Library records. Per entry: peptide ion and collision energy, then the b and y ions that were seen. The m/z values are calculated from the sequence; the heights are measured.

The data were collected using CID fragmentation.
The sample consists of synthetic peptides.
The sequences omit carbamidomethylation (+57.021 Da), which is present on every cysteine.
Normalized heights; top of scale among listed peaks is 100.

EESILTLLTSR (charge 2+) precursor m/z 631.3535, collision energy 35
259.092 5 b2
262.151 16 y2
295.187 2 y5(2+)
346.124 3 b3
363.199 65 y3
402.253 1 y7(2+)
459.209 9 b4
476.283 77 y4
502.311 4 y9(2+)
566.832 4 y10(2+)
572.293 13 b5
589.367 52 y5
673.340 7 b6
690.414 100 y6
786.424 12 b7
803.499 84 y7
899.508 12 b8
916.583 7 y8
1000.556 8 b9
1003.615 22 y9

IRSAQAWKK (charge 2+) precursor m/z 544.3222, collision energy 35
214.634 2 b4(2+)
275.208 13 y2
314.182 4 b6(2+)
357.224 31 b3
409.730 4 y7(2+)
461.287 100 y3
471.269 3 b8(2+)
532.324 1 y4
627.357 52 b6
813.437 15 b7
941.532 27 b8

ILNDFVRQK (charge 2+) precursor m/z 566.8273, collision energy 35
227.175 17 b2
275.171 4 y2
339.208 11 y5(2+)
341.218 7 b3
396.722 4 y6(2+)
431.272 30 y3
453.743 100 y7(2+)
456.245 22 b4
493.775 7 b8(2+)
510.285 67 y8(2+)
530.341 35 y4
603.314 2 b5
677.409 52 y5
702.382 4 b6
792.436 22 y6
858.483 13 b7
906.479 65 y7
986.542 15 b8
1019.563 2 y8